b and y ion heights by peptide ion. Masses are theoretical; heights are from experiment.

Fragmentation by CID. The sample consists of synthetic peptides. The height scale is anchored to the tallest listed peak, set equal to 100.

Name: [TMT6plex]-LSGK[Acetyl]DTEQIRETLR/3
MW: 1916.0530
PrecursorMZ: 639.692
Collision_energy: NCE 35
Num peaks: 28
288.203 1 y(2)
329.210 1 b(4)++
343.254 4 b(1)
389.251 5 y(3)
430.286 3 b(2)
437.248 3 b(6)++
458.272 9 y(7)++
487.308 2 b(3)
501.769 2 b(7)++
518.293 3 y(4)
522.793 1 y(8)++
565.798 1 b(8)++
573.317 100 y(9)++
622.340 3 b(9)++
630.831 2 y(10)++
657.413 11 b(4)
674.394 1 y(5)
700.391 5 b(10)++
744.394 3 y(12)++
764.912 9 b(11)++
772.440 44 b(5)
787.478 1 y(6)
787.910 8 y(13)++
815.436 11 b(12)++
871.978 11 b(13)++
873.488 4 b(6)
1002.531 5 b(7)
1130.589 1 b(8)

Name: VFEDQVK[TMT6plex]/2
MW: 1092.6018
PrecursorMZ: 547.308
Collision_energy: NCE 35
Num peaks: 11
247.144 11 b(2)
359.718 2 y(4)++
376.187 100 b(3)
424.240 10 y(5)++
475.344 39 y(2)
491.214 14 b(4)
497.774 13 y(6)++
603.403 15 y(3)
619.272 18 b(5)
718.341 54 b(6)
847.472 21 y(5)

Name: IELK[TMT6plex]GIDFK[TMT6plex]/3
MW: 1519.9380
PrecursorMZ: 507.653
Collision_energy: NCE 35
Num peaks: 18
243.134 9 b(2)
319.689 1 y(3)++
356.218 4 b(3)
357.242 14 b(4)++
376.276 26 y(1)
385.752 32 b(5)++
442.294 70 b(6)++
499.808 21 b(7)++
523.344 23 y(2)
573.342 8 b(8)++
583.371 19 y(6)++
638.371 100 y(3)
639.913 18 y(7)++
704.434 2 y(8)++
713.476 2 b(4)
751.455 2 y(4)
770.497 10 b(5)
808.477 6 y(5)

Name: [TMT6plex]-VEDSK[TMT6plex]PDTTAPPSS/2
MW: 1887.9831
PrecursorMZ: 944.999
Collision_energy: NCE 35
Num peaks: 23
290.135 3 y(3)
329.239 3 b(1)
387.187 48 y(4)
458.225 7 y(5)
573.308 35 b(3)
615.343 81 b(7)++
658.848 3 y(11)++
660.320 6 y(7)
665.866 6 b(8)++
716.390 23 b(9)++
751.909 100 b(10)++
780.883 2 y(13)++
800.435 23 b(11)++
848.962 4 b(12)++
872.400 7 y(9)
892.478 17 b(13)++
1017.598 21 b(5)
1229.657 22 y(10)
1316.690 20 y(11)
1330.725 2 b(8)
1431.716 8 y(12)
1502.810 65 b(10)
1560.759 2 y(13)

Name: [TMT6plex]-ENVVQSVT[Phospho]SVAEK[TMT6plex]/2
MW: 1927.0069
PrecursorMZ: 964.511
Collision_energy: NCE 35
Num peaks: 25
359.213 2 b(1)
376.276 15 y(1)
472.239 3 y(6)++
473.256 100 b(2)
505.318 2 y(2)
565.289 1 y(8)++
572.324 5 b(3)
576.355 5 y(3)
671.393 6 b(4)
675.424 4 y(4)
762.456 13 y(5)
785.408 2 y(12)++
799.451 8 b(5)
886.483 16 b(6)
943.470 3 y(6)
985.552 3 b(7)
1042.538 22 y(7)
1129.570 2 y(8)
1253.598 5 b(9)
1352.666 2 b(10)
1356.697 2 y(10)
1423.703 1 b(11)
1455.766 18 y(11)
1552.746 3 b(12)
1569.809 2 y(12)

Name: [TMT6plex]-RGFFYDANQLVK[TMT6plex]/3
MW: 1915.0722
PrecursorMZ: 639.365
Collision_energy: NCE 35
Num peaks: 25
369.218 1 b(4)++
376.276 28 y(1)
386.271 1 b(1)
450.750 2 b(5)++
451.287 1 y(6)++
475.344 52 y(2)
508.264 100 b(6)++
508.801 50 y(7)++
543.782 8 b(7)++
588.428 29 y(3)
590.361 2 b(3)
600.804 22 b(8)++
664.833 40 b(9)++
716.487 7 y(4)
721.375 54 b(10)++
737.430 1 b(4)
770.909 21 b(11)++
830.530 3 y(5)
900.493 2 b(5)
901.567 29 y(6)
1015.520 3 b(6)
1016.594 3 y(7)
1086.557 3 b(7)
1200.600 3 b(8)
1328.658 1 b(9)

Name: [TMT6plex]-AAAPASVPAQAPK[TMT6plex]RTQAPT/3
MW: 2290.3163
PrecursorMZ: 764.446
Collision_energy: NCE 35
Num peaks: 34
301.207 10 b(1)
372.244 20 b(2)
443.282 32 b(3)
540.334 1 b(4)
564.340 10 y(8)++
599.859 6 y(9)++
611.371 8 b(5)
663.888 4 y(10)++
673.363 3 y(6)
698.403 23 b(6)
699.407 5 y(11)++
747.933 49 y(12)++
797.472 30 b(7)
809.988 3 b(13)++
840.983 6 y(14)++
876.502 3 y(15)++
888.038 5 b(14)++
894.525 8 b(8)
925.028 100 y(16)++
938.562 2 b(15)++
960.547 29 y(17)++
965.562 5 b(9)
996.065 27 y(18)++
1002.591 7 b(16)++
1030.621 1 y(7)
1038.110 8 b(17)++
1093.620 3 b(10)
1127.673 18 y(8)
1164.657 3 b(11)
1198.711 6 y(9)
1261.710 1 b(12)
1326.769 2 y(10)
1397.806 2 y(11)
1494.859 16 y(12)

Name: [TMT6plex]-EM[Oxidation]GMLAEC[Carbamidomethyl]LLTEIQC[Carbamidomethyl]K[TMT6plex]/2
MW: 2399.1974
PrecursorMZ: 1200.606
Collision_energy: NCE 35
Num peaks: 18
376.276 22 y(1)
536.306 33 y(2)
664.365 44 y(3)
694.310 11 b(4)
777.449 67 y(4)
807.394 22 b(5)
878.431 22 b(6)
906.492 33 y(5)
1007.539 100 y(6)
1120.623 44 y(7)
1167.505 22 b(8)
1233.707 22 y(8)
1280.589 11 b(9)
1393.673 67 b(10)
1522.781 33 y(10)
1593.818 33 y(11)
1623.763 11 b(12)
1706.902 11 y(12)

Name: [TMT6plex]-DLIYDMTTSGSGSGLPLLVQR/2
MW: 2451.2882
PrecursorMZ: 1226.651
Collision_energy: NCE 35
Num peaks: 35
345.197 6 b(1)
402.246 2 y(3)
458.281 21 b(2)
515.330 2 y(4)
571.365 38 b(3)
628.414 3 y(5)
686.383 2 y(14)++
725.467 42 y(6)
734.429 23 b(4)
736.907 3 y(15)++
838.551 8 y(7)
849.456 100 b(5)
859.941 7 y(17)++
895.572 21 y(8)
980.496 15 b(6)
982.604 8 y(9)
1039.626 10 y(10)
1081.544 16 b(7)
1126.658 16 y(11)
1182.591 7 b(8)
1183.679 22 y(12)
1269.623 5 b(9)
1270.711 27 y(13)
1326.645 7 b(10)
1371.759 31 y(14)
1413.677 5 b(11)
1470.698 6 b(12)
1472.807 35 y(15)
1557.730 6 b(13)
1603.847 78 y(16)
1614.752 5 b(14)
1718.874 21 y(17)
1727.836 25 b(15)
1881.938 39 y(18)
1995.022 5 y(19)